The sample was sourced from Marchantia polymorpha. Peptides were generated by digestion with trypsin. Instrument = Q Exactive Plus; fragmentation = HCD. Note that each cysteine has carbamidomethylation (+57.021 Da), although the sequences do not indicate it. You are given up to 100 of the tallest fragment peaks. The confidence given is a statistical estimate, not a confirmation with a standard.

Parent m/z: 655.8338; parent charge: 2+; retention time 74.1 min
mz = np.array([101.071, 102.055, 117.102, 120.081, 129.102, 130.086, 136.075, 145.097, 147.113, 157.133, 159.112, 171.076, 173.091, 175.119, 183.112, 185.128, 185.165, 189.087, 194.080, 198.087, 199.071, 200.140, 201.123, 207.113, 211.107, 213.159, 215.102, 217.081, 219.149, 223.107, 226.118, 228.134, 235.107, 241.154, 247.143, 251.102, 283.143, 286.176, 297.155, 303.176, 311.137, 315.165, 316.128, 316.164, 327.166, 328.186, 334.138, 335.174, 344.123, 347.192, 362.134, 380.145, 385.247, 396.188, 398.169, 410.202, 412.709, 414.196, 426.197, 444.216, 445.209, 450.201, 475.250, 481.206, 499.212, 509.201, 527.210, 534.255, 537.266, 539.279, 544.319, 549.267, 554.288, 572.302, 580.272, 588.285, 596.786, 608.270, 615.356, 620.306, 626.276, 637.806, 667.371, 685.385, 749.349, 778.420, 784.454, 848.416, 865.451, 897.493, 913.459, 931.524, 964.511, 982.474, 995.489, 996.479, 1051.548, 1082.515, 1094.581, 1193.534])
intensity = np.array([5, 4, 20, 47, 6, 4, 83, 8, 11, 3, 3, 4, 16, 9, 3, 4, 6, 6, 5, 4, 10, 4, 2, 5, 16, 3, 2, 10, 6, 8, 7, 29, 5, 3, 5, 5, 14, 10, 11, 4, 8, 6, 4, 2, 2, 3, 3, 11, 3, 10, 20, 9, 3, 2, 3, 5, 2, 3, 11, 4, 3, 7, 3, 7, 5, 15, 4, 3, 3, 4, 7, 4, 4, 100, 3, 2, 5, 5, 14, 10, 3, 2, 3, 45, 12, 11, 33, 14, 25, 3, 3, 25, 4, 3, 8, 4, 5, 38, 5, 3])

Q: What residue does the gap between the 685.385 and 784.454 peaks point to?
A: Observed difference: 99.069. Matching residue: valine (V). Residue mass: 99.068.

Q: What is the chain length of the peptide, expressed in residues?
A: Residues: 11.

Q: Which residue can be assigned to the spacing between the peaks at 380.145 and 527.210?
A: Observed 147.065, residue mass 147.068, matched to phenylalanine (F).

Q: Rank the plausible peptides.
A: ESYFVIPQAEK
Match confidence: 0.99
Not ruled out: -

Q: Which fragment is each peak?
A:
* 101.071 = immonium Q
* 102.055 = a1
* 120.081 = immonium F
* 129.102 = y1-H2O
* 130.086 = y1-NH3
* 136.075 = immonium Y
* 147.113 = y1
* 185.165 = internal VI-CO
* 189.087 = a2
* 199.071 = b2-H2O
* 213.159 = internal VI
* 217.081 = b2
* 219.149 = internal FV-CO
* 223.107 = internal SY-CO
* 226.118 = internal PQ
* 247.143 = internal FV
* 251.102 = internal SY
* 283.143 = internal YF-CO
* 297.155 = internal PQA
* 311.137 = internal YF
* 347.192 = y3
* 362.134 = b3-H2O
* 380.145 = b3
* 398.169 = internal SYF
* 426.197 = internal PQAE
* 475.250 = y4
* 509.201 = b4-H2O
* 527.210 = b4
* 539.279 = y9-NH3^2+
* 554.288 = y5-H2O
* 572.302 = y5
* 608.270 = b5-H2O
* 626.276 = b5
* 667.371 = y6-H2O
* 685.385 = y6
* 784.454 = y7
* 931.524 = y8
* 1094.581 = y9
Probably co-isolated: TALVDSPTGASVSYAQLQR, charge 3, m/z 655.34; its peaks: b2 173.091, y1 175.119, b3 286.176, y2 303.176, y4 544.319, y5 615.356, y6 778.420, y7 865.451, b10 913.459, y9 1051.548